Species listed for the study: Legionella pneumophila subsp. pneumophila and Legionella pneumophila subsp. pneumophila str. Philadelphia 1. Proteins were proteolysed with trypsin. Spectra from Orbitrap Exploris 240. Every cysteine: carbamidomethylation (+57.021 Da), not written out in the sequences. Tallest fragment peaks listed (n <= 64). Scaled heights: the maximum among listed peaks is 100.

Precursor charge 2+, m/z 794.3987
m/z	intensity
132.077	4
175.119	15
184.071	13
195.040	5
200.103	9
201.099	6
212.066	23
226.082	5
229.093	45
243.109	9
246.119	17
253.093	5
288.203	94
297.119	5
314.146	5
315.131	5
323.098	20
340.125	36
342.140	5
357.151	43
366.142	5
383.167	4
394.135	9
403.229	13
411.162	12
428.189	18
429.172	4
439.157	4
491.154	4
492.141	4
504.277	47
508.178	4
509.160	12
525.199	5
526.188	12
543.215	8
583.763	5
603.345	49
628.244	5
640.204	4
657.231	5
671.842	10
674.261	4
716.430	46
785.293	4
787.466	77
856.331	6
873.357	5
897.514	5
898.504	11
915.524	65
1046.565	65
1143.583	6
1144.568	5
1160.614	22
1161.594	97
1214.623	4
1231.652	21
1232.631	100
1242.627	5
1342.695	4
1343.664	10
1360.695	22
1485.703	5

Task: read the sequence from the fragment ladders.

In neutral form, the 2+ precursor at m/z 794.3987 has a mass of 1586.783 Da.

y series, C-terminal end first, starting from the mass of water plus a proton (19.018):
y1 175.119: +156.101 = R
y2 288.203: +113.084 = L/I
y3 403.229: +115.026 = D
y4 504.277: +101.048 = T
y5 603.345: +99.068 = V
y6 716.430: +113.085 = L/I
y7 787.466: +71.036 = A
y8 915.524: +128.058 = Q
y9 1046.565: +131.041 = M
y10 1160.614: +114.049 = N
y11 1231.652: +71.038 = A
Taking the last y ion from MH+ leaves 356.14 = a gap, left open

b ions, from the N-terminus, starting at a proton (1.007):
b2 229.093: +228.086 = maybe M + P, or N + N; order not shown
b3 357.151: +128.058 = Q
b4 428.189: +71.038 = A

What the steps support is {228.086}QANMQALVTDLR; they leave the rest open. L stands for leucine or isoleucine, which have the same mass.

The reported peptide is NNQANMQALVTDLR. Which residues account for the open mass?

228.086 Da is NN, whose residues add up to 228.086.
Peptide mass: 1586.783 Da (calculated).

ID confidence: confident
Ions assigned: 175.119 = y1 +R, 288.203 = y2 +L, 403.229 = y3 +D, 504.277 = y4 +T, 603.345 = y5 +V, 716.430 = y6 +L, 787.466 = y7 +A, 915.524 = y8 +Q, 1046.565 = y9 +M, 1160.614 = y10 +N, 1231.652 = y11 +A, 229.093 = b2 +NN, 357.151 = b3 +Q, 428.189 = b4 +A, 897.514 = y8-H2O, 898.504 = y8-NH3, 1143.583 = y10-NH3, 1214.623 = y11-NH3, 671.842 = y12-NH3^2, 212.066 = b2-NH3, 340.125 = b3-NH3, 411.162 = b4-NH3, 525.199 = b5-NH3, 201.099 = a2, 200.103 = internal-QA, 243.109 = internal-NQ, 314.146 = internal-NQA